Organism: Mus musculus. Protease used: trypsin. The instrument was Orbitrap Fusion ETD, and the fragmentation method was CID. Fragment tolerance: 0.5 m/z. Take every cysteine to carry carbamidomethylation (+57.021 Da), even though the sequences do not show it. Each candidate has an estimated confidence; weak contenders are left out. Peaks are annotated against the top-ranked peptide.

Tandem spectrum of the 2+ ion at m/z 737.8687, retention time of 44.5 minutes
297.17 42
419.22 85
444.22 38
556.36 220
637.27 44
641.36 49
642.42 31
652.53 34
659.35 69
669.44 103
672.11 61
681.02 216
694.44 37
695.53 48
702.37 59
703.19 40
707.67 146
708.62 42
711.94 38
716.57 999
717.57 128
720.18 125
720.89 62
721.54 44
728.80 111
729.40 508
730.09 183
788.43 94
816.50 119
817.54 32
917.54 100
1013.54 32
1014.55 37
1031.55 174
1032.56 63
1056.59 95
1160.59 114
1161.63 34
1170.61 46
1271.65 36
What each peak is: y4+ at 419.22 | y5+ at 556.36 | y6+ at 669.44 | y7+ at 816.50 | y8+ at 917.54 | y9+ at 1031.55 | y10+ at 1160.59 | y12++ at 681.02 | b4+ at 444.22 | b6+ at 659.35 | b9+ at 1056.59 | b10+ at 1170.61 | b11+ at 1271.65 | y6-NH3+ at 652.53 | y9-H2O+ at 1013.54 | y9-NH3+ at 1014.55 | b3-H2O+ at 297.17 | b6-H2O+ at 641.36 | b7-H2O+ at 788.43 | prec-H2O++ at 728.80 | y7+ iso1 at 817.54 | y9+ iso1 at 1032.56 | y10+ iso1 at 1161.63
Potential peptides:
* [+43.0058]-ASLENTFIHNTGK [favoured, 75%]
Neutral mass: 1473.723 Da